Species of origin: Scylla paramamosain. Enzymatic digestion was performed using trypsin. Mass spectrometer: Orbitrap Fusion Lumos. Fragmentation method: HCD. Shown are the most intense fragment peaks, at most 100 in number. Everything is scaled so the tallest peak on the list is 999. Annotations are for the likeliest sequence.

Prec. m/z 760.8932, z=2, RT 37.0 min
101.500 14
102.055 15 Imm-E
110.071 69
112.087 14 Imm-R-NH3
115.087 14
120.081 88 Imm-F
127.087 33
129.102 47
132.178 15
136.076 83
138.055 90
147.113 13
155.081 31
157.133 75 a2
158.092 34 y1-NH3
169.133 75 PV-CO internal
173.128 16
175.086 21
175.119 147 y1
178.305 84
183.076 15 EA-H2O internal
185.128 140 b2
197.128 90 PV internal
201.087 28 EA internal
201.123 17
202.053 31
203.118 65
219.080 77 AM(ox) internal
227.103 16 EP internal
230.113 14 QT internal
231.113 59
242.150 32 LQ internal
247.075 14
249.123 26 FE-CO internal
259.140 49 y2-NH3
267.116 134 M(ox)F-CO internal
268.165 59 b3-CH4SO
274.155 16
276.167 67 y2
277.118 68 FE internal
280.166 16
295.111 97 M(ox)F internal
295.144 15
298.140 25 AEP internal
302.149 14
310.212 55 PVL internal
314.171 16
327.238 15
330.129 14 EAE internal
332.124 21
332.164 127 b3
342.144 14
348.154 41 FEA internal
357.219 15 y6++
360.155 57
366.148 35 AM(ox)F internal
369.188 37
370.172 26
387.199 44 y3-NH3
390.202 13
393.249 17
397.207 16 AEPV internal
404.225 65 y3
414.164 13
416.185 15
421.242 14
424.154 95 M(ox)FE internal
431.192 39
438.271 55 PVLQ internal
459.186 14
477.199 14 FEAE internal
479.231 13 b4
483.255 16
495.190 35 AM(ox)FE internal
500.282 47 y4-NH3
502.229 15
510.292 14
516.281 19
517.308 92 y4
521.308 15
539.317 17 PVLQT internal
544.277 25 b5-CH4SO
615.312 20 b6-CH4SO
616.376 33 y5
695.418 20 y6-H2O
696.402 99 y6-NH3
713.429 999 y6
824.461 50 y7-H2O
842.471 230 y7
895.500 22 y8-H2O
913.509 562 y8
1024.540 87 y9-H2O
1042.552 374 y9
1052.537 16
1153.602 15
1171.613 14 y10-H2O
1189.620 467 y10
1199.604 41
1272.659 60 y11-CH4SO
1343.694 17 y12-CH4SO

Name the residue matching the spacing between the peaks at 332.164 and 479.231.
The gap equals 147.067 and corresponds to phenylalanine (F), which has a residue mass of 147.068.

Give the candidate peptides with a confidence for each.
LAM(ox)FEAEPVLQTR
Probability correct: 99%
Other contenders: n/a

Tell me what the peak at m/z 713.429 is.
m/z 713.429, ion y6, the last 6 residues (PVLQTR), charge 1+.

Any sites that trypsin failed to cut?
No site was missed.

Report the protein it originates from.
Globin domain-containing protein (O3P69_006934, A0AAW0U1K1), residues 70 to 82.